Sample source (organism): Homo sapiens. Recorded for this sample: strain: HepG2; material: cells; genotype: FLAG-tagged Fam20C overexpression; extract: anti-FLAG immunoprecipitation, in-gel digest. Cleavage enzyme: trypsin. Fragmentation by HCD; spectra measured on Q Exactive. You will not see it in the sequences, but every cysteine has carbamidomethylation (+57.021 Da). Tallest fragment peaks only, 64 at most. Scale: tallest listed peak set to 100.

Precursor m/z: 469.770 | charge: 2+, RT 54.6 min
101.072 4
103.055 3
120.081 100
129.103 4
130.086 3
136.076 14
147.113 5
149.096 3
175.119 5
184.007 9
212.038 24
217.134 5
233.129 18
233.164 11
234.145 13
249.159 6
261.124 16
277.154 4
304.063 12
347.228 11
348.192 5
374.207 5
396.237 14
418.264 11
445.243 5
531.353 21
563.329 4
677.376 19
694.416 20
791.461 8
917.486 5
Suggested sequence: FPYLALSK
Probability correct: 0.99
Mods: none
Chemical formula: C47H71N9O11
Calculated monoisotopic mass: 937.5273 Da
Bond coverage: 7 of 7
Source protein: Intestinal-type alkaline phosphatase (ALPI, P09923)
Protein positions: 93-100
Neutral mass: 937.525 Da
Order not shown by the fragments: none
Matched peaks:
120.081 → F immonium
129.103 → y1-H2O
130.086 → y1-NH3
136.076 → Y immonium
147.113 → y1
217.134 → a2
233.129 → internal-PY-CO
234.145 → y2
249.159 → internal-YL-CO
261.124 → internal-PY
277.154 → internal-YL
347.228 → y3
348.192 → internal-YLA
374.207 → internal-PYL
396.237 → y7 2+
418.264 → y4
445.243 → internal-PYLA
531.353 → y5
677.376 → y6-NH3
694.416 → y6
791.461 → y7